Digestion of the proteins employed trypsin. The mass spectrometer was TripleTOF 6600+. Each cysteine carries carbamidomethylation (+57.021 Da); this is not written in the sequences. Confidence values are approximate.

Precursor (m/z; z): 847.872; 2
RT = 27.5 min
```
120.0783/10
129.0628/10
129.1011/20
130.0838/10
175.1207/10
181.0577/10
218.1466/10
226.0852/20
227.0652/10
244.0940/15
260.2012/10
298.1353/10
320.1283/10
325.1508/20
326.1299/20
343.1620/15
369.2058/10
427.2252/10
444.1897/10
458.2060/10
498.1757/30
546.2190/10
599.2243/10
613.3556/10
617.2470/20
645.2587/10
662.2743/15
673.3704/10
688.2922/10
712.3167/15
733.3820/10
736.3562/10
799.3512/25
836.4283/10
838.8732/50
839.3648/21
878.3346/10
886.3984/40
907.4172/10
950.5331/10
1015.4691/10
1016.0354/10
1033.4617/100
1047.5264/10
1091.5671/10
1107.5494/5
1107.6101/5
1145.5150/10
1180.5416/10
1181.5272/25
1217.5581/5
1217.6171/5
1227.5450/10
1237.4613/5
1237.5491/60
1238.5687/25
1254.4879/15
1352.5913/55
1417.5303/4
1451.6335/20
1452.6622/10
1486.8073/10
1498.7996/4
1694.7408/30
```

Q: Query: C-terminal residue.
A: Lysine, written K.

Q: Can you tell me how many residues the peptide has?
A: Number of residues: 14.

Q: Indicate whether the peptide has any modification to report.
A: No.

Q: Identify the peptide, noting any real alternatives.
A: QDVDGFFSSCEYLK
Certainty: 0.99

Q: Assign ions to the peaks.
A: Imm-F = 120.0783; y1-H2O = 129.1011; y1-NH3 = 130.0838; b2-H2O = 226.0852; b2-NH3 = 227.0652; b2 = 244.0940; y2 = 260.2012; b3-H2O = 325.1508; b3-NH3 = 326.1299; b3 = 343.1620; b5-NH3 = 498.1757; b6-NH3 = 645.2587; b6 = 662.2743; y6 = 799.3512; parent-H2O²⁺ = 838.8732; parent-NH3²⁺ = 839.3648; y7 = 886.3984; y8-H2O = 1015.4691; y8 = 1033.4617; y9 = 1180.5416; y10 = 1237.5491; b11-H2O = 1254.4879; y11 = 1352.5913; b12-H2O = 1417.5303; y12 = 1451.6335; parent = 1694.7408

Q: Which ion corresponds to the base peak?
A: The ion y8 accounts for m/z 1033.4617: the last 8 residues (FSSCEYLK), charge 1+.

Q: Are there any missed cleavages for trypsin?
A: Missed cleavages: none.

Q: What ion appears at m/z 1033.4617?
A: m/z 1033.4617: y8, the last 8 residues (FSSCEYLK), charge 1+.

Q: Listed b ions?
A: b2, b3 and b6.